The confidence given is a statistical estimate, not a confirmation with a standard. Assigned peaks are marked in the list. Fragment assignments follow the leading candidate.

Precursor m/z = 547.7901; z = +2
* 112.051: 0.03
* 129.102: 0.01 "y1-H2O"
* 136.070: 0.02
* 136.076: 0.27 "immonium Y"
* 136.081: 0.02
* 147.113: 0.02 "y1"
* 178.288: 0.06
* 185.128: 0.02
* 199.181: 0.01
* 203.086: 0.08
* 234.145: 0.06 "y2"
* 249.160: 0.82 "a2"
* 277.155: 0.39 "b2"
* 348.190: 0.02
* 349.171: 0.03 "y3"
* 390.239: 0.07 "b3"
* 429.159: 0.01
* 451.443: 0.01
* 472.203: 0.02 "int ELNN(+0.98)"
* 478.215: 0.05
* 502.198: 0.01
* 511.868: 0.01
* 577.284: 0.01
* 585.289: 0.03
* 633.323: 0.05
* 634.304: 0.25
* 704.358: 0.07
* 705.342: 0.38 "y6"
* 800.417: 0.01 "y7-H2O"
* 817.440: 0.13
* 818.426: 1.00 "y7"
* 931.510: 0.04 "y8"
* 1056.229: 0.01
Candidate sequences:
  YLLELNN(+0.98)SK - 0.60
  YLLELN(+0.98)NSK - 0.35
The peaks do not settle the modification site.
Observed mass: 1093.566 Da

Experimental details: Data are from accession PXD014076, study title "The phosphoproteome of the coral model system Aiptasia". This sample is of Exaiptasia diaphana origin. Experimental condition: material: whole anemones; extract: TiO2 phosphopeptide enrichment after high pH fractionation. Peptides were generated by digestion with trypsin. Fragment m/z values are singly charged equivalents where a charge could be assigned, and as recorded otherwise.